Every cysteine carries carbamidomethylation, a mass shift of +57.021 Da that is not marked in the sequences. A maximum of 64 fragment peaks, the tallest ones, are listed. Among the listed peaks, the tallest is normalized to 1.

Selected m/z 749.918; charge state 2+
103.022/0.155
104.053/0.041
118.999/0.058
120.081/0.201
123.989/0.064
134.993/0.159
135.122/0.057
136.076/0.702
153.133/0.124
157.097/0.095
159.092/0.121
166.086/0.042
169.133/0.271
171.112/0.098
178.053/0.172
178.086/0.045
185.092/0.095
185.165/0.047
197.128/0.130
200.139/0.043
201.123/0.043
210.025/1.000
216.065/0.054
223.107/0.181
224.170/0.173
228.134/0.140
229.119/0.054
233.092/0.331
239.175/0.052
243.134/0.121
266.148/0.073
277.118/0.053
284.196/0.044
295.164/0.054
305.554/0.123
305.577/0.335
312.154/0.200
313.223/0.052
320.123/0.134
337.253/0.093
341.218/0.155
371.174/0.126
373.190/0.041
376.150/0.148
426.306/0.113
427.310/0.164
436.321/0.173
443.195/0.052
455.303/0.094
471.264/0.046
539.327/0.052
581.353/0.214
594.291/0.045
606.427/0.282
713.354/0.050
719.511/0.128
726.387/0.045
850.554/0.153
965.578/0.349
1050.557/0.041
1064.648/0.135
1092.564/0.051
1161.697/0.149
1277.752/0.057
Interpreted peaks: y1 = 153.133; y2 = 224.170; y3 = 337.253; y4 = 436.321; y6 = 606.427; y7 = 719.511; y8 = 850.554; y9 = 965.578; y10 = 1064.648; y11 = 1161.697; y11++ = 581.353; y1-H2O = 135.122; b2-H2O = 233.092; b3-H2O = 320.123; a2 = 223.107; int(LGI) = 284.196; int(PVD) = 312.154; int(PVDM) = 443.195; immonium M = 104.053; immonium Y = 136.076
Proposed peptide: YSSPVDMLGIVLAK[Label:13C(6)]
Conf.: 99%
Modifications: a heavy SILAC label on K14; Elemental formula: C62[13C]6H113N15O20S; Calculated mass: 1497.8208 Da; Bond coverage: 10 of 13; Precursor neutral mass: 1497.821 Da

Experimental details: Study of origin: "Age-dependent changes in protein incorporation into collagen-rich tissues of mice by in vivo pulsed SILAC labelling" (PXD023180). Sample organism: Mus musculus. The sample: treatment: pulsed SILAC heavy lysine diet. Proteolysis was carried out with trypsin. Fragmentation type: HCD.